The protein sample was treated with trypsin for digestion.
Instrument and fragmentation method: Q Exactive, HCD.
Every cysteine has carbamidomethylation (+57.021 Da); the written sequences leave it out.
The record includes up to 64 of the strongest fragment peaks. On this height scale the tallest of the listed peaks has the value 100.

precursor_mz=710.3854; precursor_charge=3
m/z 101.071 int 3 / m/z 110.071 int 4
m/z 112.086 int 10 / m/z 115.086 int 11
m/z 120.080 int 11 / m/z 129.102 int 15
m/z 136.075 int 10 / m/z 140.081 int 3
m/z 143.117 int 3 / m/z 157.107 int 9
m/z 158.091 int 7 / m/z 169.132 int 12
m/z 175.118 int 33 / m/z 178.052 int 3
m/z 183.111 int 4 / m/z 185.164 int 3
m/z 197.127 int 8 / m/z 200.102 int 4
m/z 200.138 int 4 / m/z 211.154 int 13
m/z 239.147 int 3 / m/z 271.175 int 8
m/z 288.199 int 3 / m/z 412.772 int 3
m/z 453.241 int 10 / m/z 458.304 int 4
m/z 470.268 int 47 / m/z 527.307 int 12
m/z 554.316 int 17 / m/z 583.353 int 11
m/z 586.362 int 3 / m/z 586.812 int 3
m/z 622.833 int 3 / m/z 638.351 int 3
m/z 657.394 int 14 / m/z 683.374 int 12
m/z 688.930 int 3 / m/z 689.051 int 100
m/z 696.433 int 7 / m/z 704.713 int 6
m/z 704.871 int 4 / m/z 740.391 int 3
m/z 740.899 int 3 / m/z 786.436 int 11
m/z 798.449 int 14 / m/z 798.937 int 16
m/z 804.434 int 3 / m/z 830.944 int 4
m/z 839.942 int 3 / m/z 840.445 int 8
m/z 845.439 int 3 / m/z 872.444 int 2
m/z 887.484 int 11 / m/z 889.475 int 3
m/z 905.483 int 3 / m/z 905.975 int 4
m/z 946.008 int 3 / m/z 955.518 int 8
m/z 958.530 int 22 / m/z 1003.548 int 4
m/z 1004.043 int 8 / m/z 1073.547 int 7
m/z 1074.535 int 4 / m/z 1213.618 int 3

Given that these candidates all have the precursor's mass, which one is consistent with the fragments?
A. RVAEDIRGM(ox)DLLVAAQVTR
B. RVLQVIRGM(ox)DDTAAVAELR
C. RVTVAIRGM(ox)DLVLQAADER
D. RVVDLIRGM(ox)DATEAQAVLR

It's D: RVVDLIRGM(ox)DATEAQAVLR. How many b and y ions does each candidate match? 1 for A, 2 for B, 1 for C and 12 for D.

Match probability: 0.99
Peak identities: 689.051 -> prec-CH4SO+++, 470.268 -> b4+, 175.118 -> y1+, 958.530 -> y9+, 657.394 -> y6+, 786.436 -> y7+, 887.484 -> y8+, 120.080 -> b2-NH3++, 583.353 -> b5+, 453.241 -> b4-NH3+, 112.086 -> immonium R-NH3, 157.107 -> y1-H2O+, 271.175 -> y2-NH3+, 696.433 -> b6+, 1073.547 -> y10+, 158.091 -> y1-NH3+, 704.713 -> prec-NH3+++, 458.304 -> y4+, 101.071 -> immonium Q, 586.362 -> y5+, 239.147 -> b2-NH3+, 288.199 -> y2+